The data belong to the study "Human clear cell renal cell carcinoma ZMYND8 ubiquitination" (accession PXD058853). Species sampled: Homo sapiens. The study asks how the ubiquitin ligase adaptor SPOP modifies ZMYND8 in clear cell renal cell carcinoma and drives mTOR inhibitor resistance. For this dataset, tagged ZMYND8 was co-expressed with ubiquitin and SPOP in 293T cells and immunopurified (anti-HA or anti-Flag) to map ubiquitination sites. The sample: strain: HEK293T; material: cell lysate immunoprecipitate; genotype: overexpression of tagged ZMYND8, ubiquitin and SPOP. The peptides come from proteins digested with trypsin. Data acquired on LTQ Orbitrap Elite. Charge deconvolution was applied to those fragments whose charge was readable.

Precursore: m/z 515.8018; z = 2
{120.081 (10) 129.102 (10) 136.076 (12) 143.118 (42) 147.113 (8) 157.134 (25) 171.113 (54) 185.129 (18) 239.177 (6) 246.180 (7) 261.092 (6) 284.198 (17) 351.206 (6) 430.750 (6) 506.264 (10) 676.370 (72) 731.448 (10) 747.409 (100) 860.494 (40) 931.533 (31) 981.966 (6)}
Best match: VAIAGLMEVK
Chance of being right: 0.99
Calculated mass: 1029.5893 Da; Cleavages seen: 7 of 9; Protein match: Helicase MOV-10 (MOV10, Q9HCE1); Residues: 657-666; Measured neutral mass: 1029.589 Da; Order not fixed by the main ion series: G5-L6, M7-E8
Annotation: y1-H2O (129.102) | a2 (143.118) | y1 (147.113) | internal-AI-CO (157.134) | b2 (171.113) | internal-AI (185.129) | y2 (246.180) | internal-ME (261.092) | b3 (284.198) | y8++ (430.750) | y4 (506.264) | y6 (676.370) | y7 (747.409) | y8 (860.494) | y9 (931.533)